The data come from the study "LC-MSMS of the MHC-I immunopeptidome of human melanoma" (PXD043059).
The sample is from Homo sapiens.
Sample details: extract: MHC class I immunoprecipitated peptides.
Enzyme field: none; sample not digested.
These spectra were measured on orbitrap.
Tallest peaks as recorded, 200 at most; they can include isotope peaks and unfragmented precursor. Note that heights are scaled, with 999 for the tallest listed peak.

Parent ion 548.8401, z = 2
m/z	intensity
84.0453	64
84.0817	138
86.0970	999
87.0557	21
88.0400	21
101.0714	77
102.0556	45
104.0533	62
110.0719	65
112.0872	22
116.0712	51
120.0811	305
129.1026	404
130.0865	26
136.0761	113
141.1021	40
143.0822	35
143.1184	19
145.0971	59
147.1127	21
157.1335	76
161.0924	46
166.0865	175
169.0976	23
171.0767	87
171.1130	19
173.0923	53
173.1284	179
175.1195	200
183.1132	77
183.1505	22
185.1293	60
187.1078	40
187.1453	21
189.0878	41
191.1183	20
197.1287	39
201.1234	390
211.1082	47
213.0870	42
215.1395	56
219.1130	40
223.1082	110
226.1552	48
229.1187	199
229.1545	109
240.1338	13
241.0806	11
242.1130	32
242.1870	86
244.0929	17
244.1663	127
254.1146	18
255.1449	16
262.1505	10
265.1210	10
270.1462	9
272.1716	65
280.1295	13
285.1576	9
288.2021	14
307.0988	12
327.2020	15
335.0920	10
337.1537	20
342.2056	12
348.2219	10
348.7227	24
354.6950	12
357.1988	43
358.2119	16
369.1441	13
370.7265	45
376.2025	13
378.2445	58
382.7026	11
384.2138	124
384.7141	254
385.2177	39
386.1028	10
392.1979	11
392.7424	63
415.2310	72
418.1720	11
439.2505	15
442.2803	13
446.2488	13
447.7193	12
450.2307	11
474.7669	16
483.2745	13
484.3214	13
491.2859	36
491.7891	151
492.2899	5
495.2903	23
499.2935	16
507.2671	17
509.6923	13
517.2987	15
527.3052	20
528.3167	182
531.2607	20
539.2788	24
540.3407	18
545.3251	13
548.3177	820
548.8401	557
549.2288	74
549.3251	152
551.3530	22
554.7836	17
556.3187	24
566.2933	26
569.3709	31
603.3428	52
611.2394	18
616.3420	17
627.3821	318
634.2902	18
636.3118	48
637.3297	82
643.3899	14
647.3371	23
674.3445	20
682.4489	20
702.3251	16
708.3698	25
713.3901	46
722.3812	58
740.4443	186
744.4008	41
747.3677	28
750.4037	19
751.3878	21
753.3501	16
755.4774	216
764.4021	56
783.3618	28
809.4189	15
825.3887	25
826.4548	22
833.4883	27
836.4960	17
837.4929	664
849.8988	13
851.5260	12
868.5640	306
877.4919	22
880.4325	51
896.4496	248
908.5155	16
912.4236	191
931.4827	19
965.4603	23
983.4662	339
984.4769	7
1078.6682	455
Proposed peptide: EVLKVLGNPK
Confidence: firm
Modifications: none; Elemental formula: C50H89N13O14; Theoretical neutral mass: 1095.6652 Da; Matched intensity: 35%; Backbone bonds with an ion: 9 of 9; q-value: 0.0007; Observed mass: 1095.666 Da; Order taken from the database: none
Fragment ions: 84.0453 is imm(E-H2O); 84.0817 is imm(K-NH3); 86.0970 is imm(L/I); 87.0557 is imm(N); 102.0556 is a1; 129.1026 is y1-H2O; 130.0865 is y1-NH3; 147.1127 is y1; 201.1234 is a2; 211.1082 is b2-H2O; 226.1552 is y2-H2O; 229.1187 is b2; 244.1663 is y2; 285.1576 is internal LGN; 342.2056 is b3; 358.2119 is y3; 378.2445 is y7(2+); 415.2310 is y4; 484.3214 is y9(2+); 528.3167 is y5; 548.8401 is p(2+); 551.3530 is b5-H2O; 569.3709 is b5; 627.3821 is y6; 682.4489 is b6; 755.4774 is y7; 836.4960 is b8-NH3; 851.5260 is y8-NH3; 868.5640 is y8